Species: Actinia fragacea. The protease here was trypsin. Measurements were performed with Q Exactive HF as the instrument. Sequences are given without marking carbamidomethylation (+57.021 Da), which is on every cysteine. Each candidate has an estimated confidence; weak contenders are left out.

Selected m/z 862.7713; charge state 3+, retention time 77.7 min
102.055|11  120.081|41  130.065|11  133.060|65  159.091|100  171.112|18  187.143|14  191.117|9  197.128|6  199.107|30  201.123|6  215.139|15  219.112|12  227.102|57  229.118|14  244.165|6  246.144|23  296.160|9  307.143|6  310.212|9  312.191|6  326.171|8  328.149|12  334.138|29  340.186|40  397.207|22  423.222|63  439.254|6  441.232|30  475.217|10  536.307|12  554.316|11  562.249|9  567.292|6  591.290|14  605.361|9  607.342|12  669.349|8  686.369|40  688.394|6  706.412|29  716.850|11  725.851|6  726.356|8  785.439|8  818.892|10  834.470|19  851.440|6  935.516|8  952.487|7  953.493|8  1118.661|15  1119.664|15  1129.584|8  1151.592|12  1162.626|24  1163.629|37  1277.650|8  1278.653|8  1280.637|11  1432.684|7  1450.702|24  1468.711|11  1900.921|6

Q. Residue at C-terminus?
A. Asparagine, written N.

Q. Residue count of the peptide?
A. Residue count: 23.

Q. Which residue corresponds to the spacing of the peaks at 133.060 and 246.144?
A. Subtraction gives 113.084, which matches the residue mass of leucine or isoleucine (L/I) (113.084).

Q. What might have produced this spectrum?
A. TPPTPLVQTSEETSWFVPELTLN (prob. 99%)

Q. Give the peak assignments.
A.
immonium E 102.055
immonium F 120.081
y1 133.060
immonium W 159.091
a2 171.112
int(LT-CO) 187.143
int(VP) 197.128
b2 199.107
int(LT) 215.139
int(PE) 227.102
y2-NH3 229.118
y2 246.144
b3 296.160
int(PLV) 310.212
int(TPL) 312.191
int(VPE) 326.171
int(PEL) 340.186
b4 397.207
int(VPEL) 439.254
int(PELT) 441.232
int(PELTL) 554.316
int(PPTPLV) 605.361
b6 607.342
y6-NH3 669.349
y6 686.369
b7 706.412
y7 785.439
b8 834.470
b9 935.516
b11 1151.592
b12 1280.637
b14-H2O 1450.702
b14 1468.711
b17 1900.921

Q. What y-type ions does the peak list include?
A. y1, y2, y6 and y7.

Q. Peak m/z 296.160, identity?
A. Ion: b3. m/z: 296.160. Corresponds to the first 3 residues (TPP), charge 1+.

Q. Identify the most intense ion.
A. Ion: immonium W. m/z: 159.091. Corresponds to the immonium ion of tryptophan.

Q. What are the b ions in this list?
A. b2, b3, b4, b6, b7, b8, b9, b11, b12, b14 and b17.